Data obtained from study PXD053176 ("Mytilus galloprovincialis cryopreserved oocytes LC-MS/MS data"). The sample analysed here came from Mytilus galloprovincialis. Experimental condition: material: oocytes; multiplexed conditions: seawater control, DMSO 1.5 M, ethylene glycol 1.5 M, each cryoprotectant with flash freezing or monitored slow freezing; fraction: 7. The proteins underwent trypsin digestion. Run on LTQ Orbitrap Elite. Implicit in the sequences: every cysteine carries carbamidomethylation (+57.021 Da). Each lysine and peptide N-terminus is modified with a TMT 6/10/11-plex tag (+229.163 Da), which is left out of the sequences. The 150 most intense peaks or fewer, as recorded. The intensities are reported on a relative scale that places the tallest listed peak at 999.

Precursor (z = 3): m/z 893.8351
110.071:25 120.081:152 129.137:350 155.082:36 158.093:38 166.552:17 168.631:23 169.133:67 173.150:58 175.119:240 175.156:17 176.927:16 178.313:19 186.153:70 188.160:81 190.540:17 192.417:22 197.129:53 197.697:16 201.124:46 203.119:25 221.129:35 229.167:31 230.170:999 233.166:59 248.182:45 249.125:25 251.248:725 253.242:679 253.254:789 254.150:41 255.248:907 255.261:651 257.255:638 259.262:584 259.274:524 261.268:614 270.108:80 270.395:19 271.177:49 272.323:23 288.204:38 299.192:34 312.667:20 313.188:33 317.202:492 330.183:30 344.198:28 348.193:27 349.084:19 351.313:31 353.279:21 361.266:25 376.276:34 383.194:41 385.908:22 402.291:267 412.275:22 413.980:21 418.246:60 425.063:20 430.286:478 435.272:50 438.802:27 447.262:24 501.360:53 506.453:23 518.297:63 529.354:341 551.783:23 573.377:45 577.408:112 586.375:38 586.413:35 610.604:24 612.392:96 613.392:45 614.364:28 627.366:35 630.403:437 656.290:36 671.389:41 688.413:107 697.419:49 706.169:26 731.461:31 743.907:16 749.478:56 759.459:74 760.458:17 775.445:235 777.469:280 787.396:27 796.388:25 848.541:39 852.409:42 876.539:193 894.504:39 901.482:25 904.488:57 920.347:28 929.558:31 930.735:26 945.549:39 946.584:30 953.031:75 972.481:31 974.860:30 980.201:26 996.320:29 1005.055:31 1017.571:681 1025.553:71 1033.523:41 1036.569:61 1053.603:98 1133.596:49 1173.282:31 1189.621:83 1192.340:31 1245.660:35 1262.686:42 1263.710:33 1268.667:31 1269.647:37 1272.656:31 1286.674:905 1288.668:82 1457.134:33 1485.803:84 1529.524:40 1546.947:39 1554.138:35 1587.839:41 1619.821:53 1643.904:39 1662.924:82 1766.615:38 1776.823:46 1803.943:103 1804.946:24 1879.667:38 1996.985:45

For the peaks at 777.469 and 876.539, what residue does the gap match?
Measured gap 99.070 versus residue mass 99.068: a match to valine (V).

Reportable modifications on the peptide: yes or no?
None to report.

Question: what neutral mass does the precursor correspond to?
2678.483 Da, calculated as (m/z − 1.00728) × 3.

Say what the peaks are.
175.119 y1 +R; 288.204 y2 +I; 435.272 y3 +F; 688.413 y6 +GPV; 775.445 y7 +S; 904.488 y8 +E; 1017.571 y9 +L; 1189.621 y11 +GD; 1286.674 y12 +P; 1025.553 y16(2+); 317.202 b1 +S; 430.286 b2 +I; 529.354 b3 +V; 630.403 b4 +T; 777.469 b5 +F; 876.539 b6 +V; 1036.569 b7 +C; 697.419 b8(2+) +K; 1662.924 b11 +PGD; 953.031 b13(2+) +LE; 158.093 y1-NH3; 271.177 y2-NH3; 418.246 y3-NH3; 614.364 y5-NH3; 671.389 y6-NH3; 1268.667 y12-H2O; 1269.647 y12-NH3; 412.275 b2-H2O; 612.392 b4-H2O; 759.459 b5-H2O; 402.291 a2; 501.360 a3; 749.478 a5; 848.541 a6; 254.150 int. GPV; 270.108 int. PGD; 330.183 int. VTF-H2O; 344.198 int. PVF; 348.193 int. VTF; 383.194 int. PGDL; 447.262 int. VTFV; 627.366 int. KPGD; 120.081 immonium F; 230.170 intact tag; 129.137 reporter ion; 613.392 b4-H2O iso1; 760.458 b5-H2O iso1

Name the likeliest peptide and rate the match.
{"SIVTFVCKPGDLESGPVFIR": "99%"}